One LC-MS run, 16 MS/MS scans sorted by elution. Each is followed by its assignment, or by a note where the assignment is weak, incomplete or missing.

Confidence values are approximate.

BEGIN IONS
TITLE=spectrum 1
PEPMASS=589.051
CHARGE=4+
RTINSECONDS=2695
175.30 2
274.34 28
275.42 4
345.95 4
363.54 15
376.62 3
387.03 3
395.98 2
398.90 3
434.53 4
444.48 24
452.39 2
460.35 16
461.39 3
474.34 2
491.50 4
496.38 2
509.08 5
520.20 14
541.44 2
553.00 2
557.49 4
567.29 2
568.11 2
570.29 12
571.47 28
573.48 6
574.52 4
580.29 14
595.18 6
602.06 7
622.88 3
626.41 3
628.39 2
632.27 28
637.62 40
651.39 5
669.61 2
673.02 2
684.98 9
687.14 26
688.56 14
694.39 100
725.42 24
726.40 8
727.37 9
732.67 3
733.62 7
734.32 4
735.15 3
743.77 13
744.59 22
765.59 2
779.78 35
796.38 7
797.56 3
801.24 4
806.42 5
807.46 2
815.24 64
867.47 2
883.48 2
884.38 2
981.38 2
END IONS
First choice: (tmt)-KREEDEEGAVNAAHQGEVR (more likely than not); else K(tmt)REEDEEGAVNAAHQGEVR (less likely)
Species: Mus musculus
Labelled peaks, assuming the first: 175.30 [y1], 274.34 [y2], 460.35 [y4], 725.42 [y6], 363.54 [y6^2], 796.38 [y7], 867.47 [y8], 491.50 [y9^2], 444.48 [b5^2], 637.62 [b9^2], 687.14 [b10^2], 743.77 [b11^2], 779.78 [b12^2], 520.20 [b12^3], 815.24 [b13^2], 883.48 [b14^2], 632.27 [b15^3], 694.39 [b17^3], 727.37 [b18^3], 570.29 [y5-18], 461.39 [y4 M+1], 726.40 [y6 M+1], 797.56 [y7 M+1]

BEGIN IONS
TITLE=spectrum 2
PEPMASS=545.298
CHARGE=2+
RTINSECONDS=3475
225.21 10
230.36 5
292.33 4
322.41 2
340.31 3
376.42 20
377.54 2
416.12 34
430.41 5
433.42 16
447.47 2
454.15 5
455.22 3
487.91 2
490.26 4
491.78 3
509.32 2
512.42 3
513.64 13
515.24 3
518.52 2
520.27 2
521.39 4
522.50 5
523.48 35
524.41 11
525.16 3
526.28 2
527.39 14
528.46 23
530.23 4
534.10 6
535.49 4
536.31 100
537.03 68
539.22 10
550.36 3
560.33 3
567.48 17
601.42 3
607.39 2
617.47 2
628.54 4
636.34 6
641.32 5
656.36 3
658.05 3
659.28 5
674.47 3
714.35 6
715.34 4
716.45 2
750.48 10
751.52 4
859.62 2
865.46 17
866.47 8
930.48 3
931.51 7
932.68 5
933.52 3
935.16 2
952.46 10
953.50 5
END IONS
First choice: HSDNLFK(tmt) (almost certain)
Theoretical neutral mass: 1088.5817 Da | Species: Mus musculus | Stretches of unproven order: none
Labelled peaks: 376.42 [y1], 523.48 [y2], 636.34 [y3], 750.48 [y4], 865.46 [y5], 433.42 [y5^2], 952.46 [y6], 225.21 [b2], 340.31 [b3], 454.15 [b4], 567.48 [b5], 714.35 [b6], 539.22 [a5], 536.31 [precursor-18^2], 377.54 [y1 M+1], 524.41 [y2 M+1], 715.34 [b6 M+1], 751.52 [y4 M+1], 866.47 [y5 M+1], 953.50 [y6 M+1]

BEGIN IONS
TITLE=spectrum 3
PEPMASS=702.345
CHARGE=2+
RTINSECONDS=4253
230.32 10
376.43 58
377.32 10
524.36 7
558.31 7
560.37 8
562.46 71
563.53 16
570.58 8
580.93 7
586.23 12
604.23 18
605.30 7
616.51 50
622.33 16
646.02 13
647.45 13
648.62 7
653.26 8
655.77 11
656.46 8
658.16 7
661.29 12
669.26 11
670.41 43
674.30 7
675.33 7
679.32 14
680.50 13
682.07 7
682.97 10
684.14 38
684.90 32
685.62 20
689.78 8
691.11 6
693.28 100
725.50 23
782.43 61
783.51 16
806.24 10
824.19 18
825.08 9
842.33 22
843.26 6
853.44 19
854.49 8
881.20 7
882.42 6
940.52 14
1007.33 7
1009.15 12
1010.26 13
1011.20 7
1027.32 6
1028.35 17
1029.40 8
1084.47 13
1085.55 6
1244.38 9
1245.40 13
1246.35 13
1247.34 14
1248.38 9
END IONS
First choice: TAM(ox)GSSAGYWK(tmt) (almost certain)
Theoretical neutral mass: 1402.6754 Da | Species: Mus musculus | Stretches of unproven order: T1-A2, G4-S5
Labelled peaks: 376.43 [y1], 562.46 [y2], 725.50 [y3], 782.43 [y4], 853.44 [y5], 940.52 [y6], 1084.47 [y8], 616.51 [y9^2], 622.33 [b7], 679.32 [b8], 842.33 [b9], 1028.35 [b10], 604.23 [b7-18], 661.29 [b8-18], 824.19 [b9-18], 693.28 [precursor-18^2], 563.53 [y2 M+1], 605.30 [b7-18 M+1], 783.51 [y4 M+1], 825.08 [b9-18 M+1], 843.26 [b9 M+1], 854.49 [y5 M+1], 1029.40 [b10 M+1], 1085.55 [y8 M+1]

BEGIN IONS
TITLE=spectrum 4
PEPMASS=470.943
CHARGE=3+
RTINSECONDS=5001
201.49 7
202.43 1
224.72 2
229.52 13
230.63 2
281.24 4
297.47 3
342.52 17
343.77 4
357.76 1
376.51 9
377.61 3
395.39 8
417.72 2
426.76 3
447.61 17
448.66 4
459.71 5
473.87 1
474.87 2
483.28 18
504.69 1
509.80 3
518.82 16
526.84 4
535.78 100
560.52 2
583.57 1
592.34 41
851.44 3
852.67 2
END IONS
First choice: DLLPSHSTIAK(tmt) (highly likely)
Theoretical neutral mass: 1409.8081 Da | Species: Mus musculus | Stretches of unproven order: D1-L2, P4-I9
Labelled peaks: 376.51 [y1], 447.61 [y2], 535.78 [y8^2], 592.34 [y9^2], 395.39 [y9^3], 229.52 [b2], 342.52 [b3], 201.49 [a2], 377.61 [y1 M+1], 448.66 [y2 M+1]

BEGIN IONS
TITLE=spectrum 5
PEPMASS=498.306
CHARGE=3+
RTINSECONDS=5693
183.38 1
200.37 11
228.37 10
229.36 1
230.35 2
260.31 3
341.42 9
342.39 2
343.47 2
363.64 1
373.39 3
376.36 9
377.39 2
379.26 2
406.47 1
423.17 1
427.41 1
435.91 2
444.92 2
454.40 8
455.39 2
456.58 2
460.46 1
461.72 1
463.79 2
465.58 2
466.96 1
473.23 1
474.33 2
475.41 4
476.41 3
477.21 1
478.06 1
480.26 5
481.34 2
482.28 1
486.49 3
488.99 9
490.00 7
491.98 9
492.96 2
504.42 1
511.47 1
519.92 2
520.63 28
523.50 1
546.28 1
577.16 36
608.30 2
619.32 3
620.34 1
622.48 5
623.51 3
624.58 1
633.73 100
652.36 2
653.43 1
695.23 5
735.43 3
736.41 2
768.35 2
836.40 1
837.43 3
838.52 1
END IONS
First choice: NILIGEQLHVK(tmt) (almost certain)
Theoretical neutral mass: 1491.8976 Da | Species: Mus musculus | Stretches of unproven order: N1-I2, E6-H9
Labelled peaks: 376.36 [y1], 475.41 [y2], 491.98 [y6^2], 520.63 [y7^2], 577.16 [y8^2], 633.73 [y9^2], 228.37 [b2], 454.40 [b4], 622.48 [b6-18], 200.37 [a2], 341.42 [b3 or y7-18^3], 377.39 [y1 M+1], 455.39 [b4 M+1], 623.51 [b6-18 M+1]

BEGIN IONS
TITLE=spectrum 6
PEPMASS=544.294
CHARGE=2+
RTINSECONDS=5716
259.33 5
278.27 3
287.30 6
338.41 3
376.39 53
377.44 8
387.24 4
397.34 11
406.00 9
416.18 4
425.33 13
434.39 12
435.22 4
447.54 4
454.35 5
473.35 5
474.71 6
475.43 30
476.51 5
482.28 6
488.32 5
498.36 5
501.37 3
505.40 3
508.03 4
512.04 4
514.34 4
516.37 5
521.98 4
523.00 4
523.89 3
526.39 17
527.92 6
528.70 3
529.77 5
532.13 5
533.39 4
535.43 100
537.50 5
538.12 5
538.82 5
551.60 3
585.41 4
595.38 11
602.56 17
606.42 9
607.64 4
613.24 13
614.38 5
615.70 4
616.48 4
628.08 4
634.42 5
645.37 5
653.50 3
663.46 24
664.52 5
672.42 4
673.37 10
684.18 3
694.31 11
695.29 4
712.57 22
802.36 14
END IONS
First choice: GYGFGMVK(tmt) (almost certain)
Theoretical neutral mass: 1086.5735 Da | Species: Mus musculus | Stretches of unproven order: G1-Y2
Labelled peaks: 376.39 [y1], 475.43 [y2], 606.42 [y3], 663.46 [y4], 406.00 [y5^2], 434.39 [y6^2], 278.27 [b3], 425.33 [b4], 482.28 [b5], 613.24 [b6], 595.38 [b6-18], 694.31 [b7-18], 535.43 [precursor-18^2], 377.44 [y1 M+1], 476.51 [y2 M+1], 614.38 [b6 M+1], 664.52 [y4 M+1], 695.29 [b7-18 M+1]

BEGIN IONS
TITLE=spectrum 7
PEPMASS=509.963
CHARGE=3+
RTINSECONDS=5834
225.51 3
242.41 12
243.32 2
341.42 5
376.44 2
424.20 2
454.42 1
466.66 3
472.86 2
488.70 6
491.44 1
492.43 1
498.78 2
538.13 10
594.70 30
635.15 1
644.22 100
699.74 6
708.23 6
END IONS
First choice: IQVLVEADHFK(tmt) (almost certain)
Theoretical neutral mass: 1526.8660 Da | Species: Mus musculus | Stretches of unproven order: E6-F10
Labelled peaks: 376.44 [y1], 488.70 [y6^2], 538.13 [y7^2], 594.70 [y8^2], 644.22 [y9^2], 708.23 [y10^2], 242.41 [b2], 341.42 [b3], 454.42 [b4]

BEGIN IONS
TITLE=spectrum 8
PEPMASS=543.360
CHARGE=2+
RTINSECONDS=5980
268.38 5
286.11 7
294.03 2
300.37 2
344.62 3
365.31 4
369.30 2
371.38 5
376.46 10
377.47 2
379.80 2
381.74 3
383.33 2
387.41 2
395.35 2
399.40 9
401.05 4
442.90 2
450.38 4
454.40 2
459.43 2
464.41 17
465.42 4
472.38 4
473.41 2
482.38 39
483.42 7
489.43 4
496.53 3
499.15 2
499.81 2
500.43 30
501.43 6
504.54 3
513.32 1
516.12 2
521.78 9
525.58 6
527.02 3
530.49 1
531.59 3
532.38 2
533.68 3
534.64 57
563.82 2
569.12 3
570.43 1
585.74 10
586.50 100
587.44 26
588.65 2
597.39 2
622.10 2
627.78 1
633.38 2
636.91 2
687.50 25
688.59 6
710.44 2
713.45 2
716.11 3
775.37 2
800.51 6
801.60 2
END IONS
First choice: VSVLTPLK(tmt) (almost certain)
Theoretical neutral mass: 1084.7059 Da | Species: Mus musculus | Stretches of unproven order: V1-V3
Labelled peaks: 376.46 [y1], 489.43 [y2], 586.50 [y3], 687.50 [y4], 800.51 [y5], 286.11 [b3], 399.40 [b4], 500.43 [b5], 597.39 [b6], 710.44 [b7], 268.38 [b3-18], 482.38 [b5-18], 534.64 [precursor-18^2], 377.47 [y1 M+1], 483.42 [b5-18 M+1], 501.43 [b5 M+1], 587.44 [y3 M+1], 688.59 [y4 M+1], 801.60 [y5 M+1]

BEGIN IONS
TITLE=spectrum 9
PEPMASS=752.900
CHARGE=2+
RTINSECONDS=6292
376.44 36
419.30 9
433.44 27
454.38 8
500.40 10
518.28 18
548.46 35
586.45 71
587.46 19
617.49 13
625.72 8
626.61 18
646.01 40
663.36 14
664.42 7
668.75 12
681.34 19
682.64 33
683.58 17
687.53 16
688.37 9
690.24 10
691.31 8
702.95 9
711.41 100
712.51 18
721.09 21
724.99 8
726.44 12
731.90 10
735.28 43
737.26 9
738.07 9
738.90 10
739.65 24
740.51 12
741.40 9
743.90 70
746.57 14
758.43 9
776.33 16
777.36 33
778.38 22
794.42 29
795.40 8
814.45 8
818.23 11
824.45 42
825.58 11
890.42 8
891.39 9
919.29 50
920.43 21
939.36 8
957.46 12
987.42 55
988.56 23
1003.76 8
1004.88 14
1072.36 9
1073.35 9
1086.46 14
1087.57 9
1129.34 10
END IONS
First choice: TLGM(ox)VYIYDGK(tmt) (almost certain)
Theoretical neutral mass: 1503.7846 Da | Species: Mus musculus | Stretches of unproven order: T1-L2
Labelled peaks: 376.44 [y1], 433.44 [y2], 548.46 [y3], 711.41 [y4], 824.45 [y5], 987.42 [y6], 617.49 [y8^2], 646.01 [y9^2], 419.30 [b4], 518.28 [b5], 681.34 [b6], 794.42 [b7], 957.46 [b8], 663.36 [b6-18], 776.33 [b7-18], 743.90 [precursor-18^2], 664.42 [b6-18 M+1], 712.51 [y4 M+1], 795.40 [b7 M+1], 825.58 [y5 M+1], 988.56 [y6 M+1]

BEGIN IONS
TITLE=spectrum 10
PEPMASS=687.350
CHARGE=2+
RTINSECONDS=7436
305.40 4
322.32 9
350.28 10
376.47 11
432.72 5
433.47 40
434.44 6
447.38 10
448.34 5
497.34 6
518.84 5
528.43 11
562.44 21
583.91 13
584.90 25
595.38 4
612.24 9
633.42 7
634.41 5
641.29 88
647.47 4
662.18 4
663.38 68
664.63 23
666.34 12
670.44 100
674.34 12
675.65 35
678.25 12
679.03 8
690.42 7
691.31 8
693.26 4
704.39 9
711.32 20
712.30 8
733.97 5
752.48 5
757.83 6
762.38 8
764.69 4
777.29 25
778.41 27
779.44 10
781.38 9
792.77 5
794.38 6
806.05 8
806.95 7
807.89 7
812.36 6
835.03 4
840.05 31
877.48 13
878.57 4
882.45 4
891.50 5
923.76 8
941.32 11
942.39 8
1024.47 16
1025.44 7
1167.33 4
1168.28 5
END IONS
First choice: WYFDVTEGK(tmt) (almost certain)
Theoretical neutral mass: 1372.6866 Da | Species: Mus musculus | Stretches of unproven order: W1-Y2
Labelled peaks: 376.47 [y1], 433.47 [y2], 562.44 [y3], 663.38 [y4], 762.38 [y5], 877.48 [y6], 1024.47 [y7], 350.28 [b2], 497.34 [b3], 612.24 [b4], 711.32 [b5], 812.36 [b6], 941.32 [b7], 693.26 [b5-18], 794.38 [b6-18], 322.32 [a2], 678.25 [precursor-18^2], 434.44 [y2 M+1], 712.30 [b5 M+1], 878.57 [y6 M+1], 1025.44 [y7 M+1]

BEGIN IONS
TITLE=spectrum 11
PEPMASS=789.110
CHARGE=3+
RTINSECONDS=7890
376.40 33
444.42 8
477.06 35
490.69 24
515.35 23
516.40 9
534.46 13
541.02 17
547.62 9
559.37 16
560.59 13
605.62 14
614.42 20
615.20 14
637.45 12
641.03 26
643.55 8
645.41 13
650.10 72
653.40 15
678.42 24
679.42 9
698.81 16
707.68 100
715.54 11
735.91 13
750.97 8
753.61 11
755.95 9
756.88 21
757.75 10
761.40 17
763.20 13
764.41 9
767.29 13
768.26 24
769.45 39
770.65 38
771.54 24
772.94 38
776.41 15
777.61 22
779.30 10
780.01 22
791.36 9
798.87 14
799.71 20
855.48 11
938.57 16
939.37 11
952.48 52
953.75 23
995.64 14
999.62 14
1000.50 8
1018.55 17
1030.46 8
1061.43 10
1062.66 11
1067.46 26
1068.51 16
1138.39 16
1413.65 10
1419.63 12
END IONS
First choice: K(tmt)QGLLPLTFADPSDYNK(tmt) (highly likely)
Theoretical neutral mass: 2364.3095 Da | Species: Mus musculus | Stretches of unproven order: K1-L5, P6-T8
Labelled peaks: 376.40 [y1], 653.40 [y3], 768.26 [y4], 952.48 [y6], 477.06 [y6^2], 1067.46 [y7], 534.46 [y7^2], 1138.39 [y8], 643.55 [y9^2], 798.87 [y12^2], 769.45 [b5], 541.02 [b8^2], 614.42 [b9^2], 650.10 [b10^2], 1413.65 [b11], 707.68 [b11^2], 755.95 [b12^2], 799.71 [b13^2], 938.57 [b15^2], 1062.66 [b8-18], 641.03 [b10-18^2], 515.35 [a3], 855.48 [y5 or y13^2], 995.64 [b16^2 or y16-18^2], 1068.51 [y7 M+1]

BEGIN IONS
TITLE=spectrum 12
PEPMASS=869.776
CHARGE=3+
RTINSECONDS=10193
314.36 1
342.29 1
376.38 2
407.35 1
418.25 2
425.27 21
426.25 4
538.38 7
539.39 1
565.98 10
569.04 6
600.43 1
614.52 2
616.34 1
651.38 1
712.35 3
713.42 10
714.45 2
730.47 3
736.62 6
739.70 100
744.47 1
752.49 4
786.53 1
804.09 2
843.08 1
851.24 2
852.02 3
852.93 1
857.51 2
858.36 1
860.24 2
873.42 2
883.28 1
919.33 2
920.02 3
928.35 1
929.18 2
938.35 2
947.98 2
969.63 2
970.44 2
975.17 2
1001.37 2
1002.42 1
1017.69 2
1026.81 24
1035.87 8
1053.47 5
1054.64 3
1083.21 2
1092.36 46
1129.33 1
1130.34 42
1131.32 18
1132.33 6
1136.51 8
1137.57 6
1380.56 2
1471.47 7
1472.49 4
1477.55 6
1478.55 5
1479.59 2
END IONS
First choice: (tmt)-GPDTIC(cam)QEPPFPTWTLLPTAH (almost certain)
Theoretical neutral mass: 2606.3042 Da | Species: Mus musculus | Stretches of unproven order: G1-I5, P9-F11, P12-W14, T15-L16, P18-H21
Labelled peaks: 425.27 [y4], 538.38 [y5], 752.49 [y7], 1136.51 [y10], 569.04 [y10^2], 1477.55 [y13], 739.70 [y13^2], 713.42 [b5], 873.42 [b6], 1001.37 [b7], 1130.34 [b8], 565.98 [b8^2], 1471.47 [b11], 736.62 [b11^2], 1035.87 [b16^2], 1092.36 [b17^2], 730.47 [y13-18^2], 919.33 [b14-18^2], 1026.81 [b16-18^2], 426.25 [y4 M+1], 539.39 [y5 M+1], 714.45 [b5 M+1], 1002.42 [b7 M+1], 1131.32 [b8 M+1], 1137.57 [y10 M+1], 1472.49 [b11 M+1], 1478.55 [y13 M+1]

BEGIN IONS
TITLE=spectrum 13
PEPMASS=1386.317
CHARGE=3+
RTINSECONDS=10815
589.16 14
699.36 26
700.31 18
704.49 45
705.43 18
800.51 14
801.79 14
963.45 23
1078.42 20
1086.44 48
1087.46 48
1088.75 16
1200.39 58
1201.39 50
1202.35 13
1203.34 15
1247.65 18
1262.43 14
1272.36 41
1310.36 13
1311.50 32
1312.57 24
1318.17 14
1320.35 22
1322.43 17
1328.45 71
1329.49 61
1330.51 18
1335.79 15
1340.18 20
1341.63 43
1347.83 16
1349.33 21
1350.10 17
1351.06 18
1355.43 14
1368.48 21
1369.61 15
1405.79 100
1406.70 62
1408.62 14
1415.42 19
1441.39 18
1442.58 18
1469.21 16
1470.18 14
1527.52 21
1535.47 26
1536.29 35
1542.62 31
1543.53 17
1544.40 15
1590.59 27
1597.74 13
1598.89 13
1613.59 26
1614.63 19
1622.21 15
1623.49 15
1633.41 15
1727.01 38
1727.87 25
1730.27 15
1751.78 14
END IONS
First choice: (tmt)-ENIITYDDEGGGEEDTEAFDIATLQNPDGIN(deam)GFIPR at M+1 (about even)
Labelled peaks: 589.16 [y5], 704.49 [y6], 1086.44 [y10], 1200.39 [y11], 1328.45 [y12], 1441.39 [y13], 1542.62 [y14], 1613.59 [y15], 1203.34 [y22^2], 699.36 [b4], 800.51 [b5], 963.45 [b6], 1078.42 [b7], 1322.43 [b9], 1751.78 [b14], 1272.36 [b21^2], 1535.47 [b26^2], 1311.50 [y12-17], 1405.79 [b24-18^2], 1408.62 [a11 or y27-18^2], 1727.01 [b30^2 or y16], 705.43 [y6 M+1], 1201.39 [y11 M+1], 1312.57 [y12-17 M+1], 1329.49 [y12 M+1], 1442.58 [y13 M+1], 1543.53 [y14 M+1], 1614.63 [y15 M+1]

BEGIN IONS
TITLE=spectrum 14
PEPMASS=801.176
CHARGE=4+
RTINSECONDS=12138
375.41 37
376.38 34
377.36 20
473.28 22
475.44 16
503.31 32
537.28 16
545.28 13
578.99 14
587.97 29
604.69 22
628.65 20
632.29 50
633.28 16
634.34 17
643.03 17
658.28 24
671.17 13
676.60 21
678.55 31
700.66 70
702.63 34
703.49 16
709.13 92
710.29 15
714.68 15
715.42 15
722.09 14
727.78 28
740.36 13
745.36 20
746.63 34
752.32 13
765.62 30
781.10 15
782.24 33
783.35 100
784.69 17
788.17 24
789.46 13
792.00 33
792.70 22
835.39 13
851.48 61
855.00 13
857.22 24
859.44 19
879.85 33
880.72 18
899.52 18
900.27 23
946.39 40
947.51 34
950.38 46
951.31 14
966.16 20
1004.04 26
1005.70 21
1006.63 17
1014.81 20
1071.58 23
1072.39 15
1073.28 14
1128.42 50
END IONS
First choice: (tmt)-LLEDPM(ox)ETQTQQVAAQLLSNLEQSLR at M+1 (more likely than not); else (tmt)-LLEDP(ox)METQTQQVAAQLLSNLEQSLR at M+1 (less likely)
Species: Mus musculus
Labelled peaks, assuming the first: 375.41 [y3], 503.31 [y4], 632.29 [y5], 745.36 [y6], 859.44 [y7], 946.39 [y8], 722.09 [y13^2], 835.39 [y15^2], 899.52 [y16^2], 950.38 [y17^2], 879.85 [b13^2], 1071.58 [b17^2], 1128.42 [b18^2], 633.28 [y5 M+1]

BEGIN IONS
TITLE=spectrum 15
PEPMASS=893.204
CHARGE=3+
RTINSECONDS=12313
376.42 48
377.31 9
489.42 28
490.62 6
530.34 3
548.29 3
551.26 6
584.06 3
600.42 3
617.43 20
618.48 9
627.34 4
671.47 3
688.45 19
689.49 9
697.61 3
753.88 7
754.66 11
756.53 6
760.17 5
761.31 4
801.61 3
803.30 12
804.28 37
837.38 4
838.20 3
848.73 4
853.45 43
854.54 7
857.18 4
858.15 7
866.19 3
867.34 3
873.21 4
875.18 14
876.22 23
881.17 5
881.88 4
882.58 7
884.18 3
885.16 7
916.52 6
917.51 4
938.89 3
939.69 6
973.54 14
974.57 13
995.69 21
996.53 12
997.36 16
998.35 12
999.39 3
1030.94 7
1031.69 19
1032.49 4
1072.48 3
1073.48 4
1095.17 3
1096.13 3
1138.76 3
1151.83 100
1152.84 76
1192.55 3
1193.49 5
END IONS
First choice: (tmt)-N(deam)GQLIQLPVAEIVVGDIAQIK(tmt) (highly likely)
Theoretical neutral mass: 2676.5831 Da | Species: Mus musculus | Stretches of unproven order: N1-G2, Q6-L7, P8-V13
Labelled peaks: 376.42 [y1], 489.42 [y2], 617.43 [y3], 688.45 [y4], 801.61 [y5], 916.52 [y6], 973.54 [y7], 1138.76 [y19^2], 530.34 [b3], 756.53 [b5], 997.36 [b7], 803.30 [b13^2], 853.45 [b14^2], 995.69 [b17^2], 1095.17 [b19^2], 1151.83 [b20^2], 600.42 [y3-17], 671.47 [y4-17], 377.31 [y1 M+1], 490.62 [y2 M+1], 618.48 [y3 M+1], 689.49 [y4 M+1], 917.51 [y6 M+1], 998.35 [b7 M+1]

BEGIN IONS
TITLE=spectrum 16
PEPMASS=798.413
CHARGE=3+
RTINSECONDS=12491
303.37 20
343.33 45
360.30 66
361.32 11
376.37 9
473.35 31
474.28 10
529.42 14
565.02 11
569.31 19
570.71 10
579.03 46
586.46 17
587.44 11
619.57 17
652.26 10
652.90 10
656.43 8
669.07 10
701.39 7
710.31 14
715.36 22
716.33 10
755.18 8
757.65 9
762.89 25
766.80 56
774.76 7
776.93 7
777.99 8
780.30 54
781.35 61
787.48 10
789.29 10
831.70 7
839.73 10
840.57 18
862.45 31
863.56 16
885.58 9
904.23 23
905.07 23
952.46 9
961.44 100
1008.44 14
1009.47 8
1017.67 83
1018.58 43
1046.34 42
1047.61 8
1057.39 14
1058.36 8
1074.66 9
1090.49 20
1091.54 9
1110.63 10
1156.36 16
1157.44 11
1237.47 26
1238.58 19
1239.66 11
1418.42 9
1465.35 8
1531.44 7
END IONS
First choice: (tmt)-IPESGGDN(deam)GVFDIFELIGGAR (highly likely)
Theoretical neutral mass: 2392.2113 Da | Species: Mus musculus | Stretches of unproven order: P2-S4, G5-D7, N8-G9, A20-R21
Labelled peaks: 303.37 [y3], 360.30 [y4], 473.35 [y5], 586.46 [y6], 715.36 [y7], 862.45 [y8], 1090.49 [y10], 619.57 [y11^2], 669.07 [y12^2], 755.18 [y14^2], 343.33 [b1], 656.43 [b4], 885.58 [b7], 1057.39 [b9], 529.42 [b9^2], 579.03 [b10^2], 652.26 [b11^2], 710.31 [b12^2], 766.80 [b13^2], 961.44 [b16^2], 1017.67 [b17^2], 1046.34 [b18^2], 1074.66 [b19^2], 757.65 [b13-18^2], 569.31 [b3 or y6-17], 361.32 [y4 M+1], 474.28 [y5 M+1], 716.33 [y7 M+1], 863.56 [y8 M+1], 1058.36 [b9 M+1], 1091.54 [y10 M+1]

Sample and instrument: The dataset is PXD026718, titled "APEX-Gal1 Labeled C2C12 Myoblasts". The material is from Mus musculus. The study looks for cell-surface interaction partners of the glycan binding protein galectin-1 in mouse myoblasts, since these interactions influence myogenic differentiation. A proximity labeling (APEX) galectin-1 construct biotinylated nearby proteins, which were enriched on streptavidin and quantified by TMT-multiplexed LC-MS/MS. Conditions of this sample: strain: C2C12; material: myoblast cells; treatment: APEX-galectin-1 proximity labeling; extract: streptavidin enrichment of biotinylated proteins. Protein cleavage by trypsin. The mass spectrometer used was Orbitrap Fusion, with CID as the fragmentation method. MS2 resolution: low (0.5 m/z tolerance).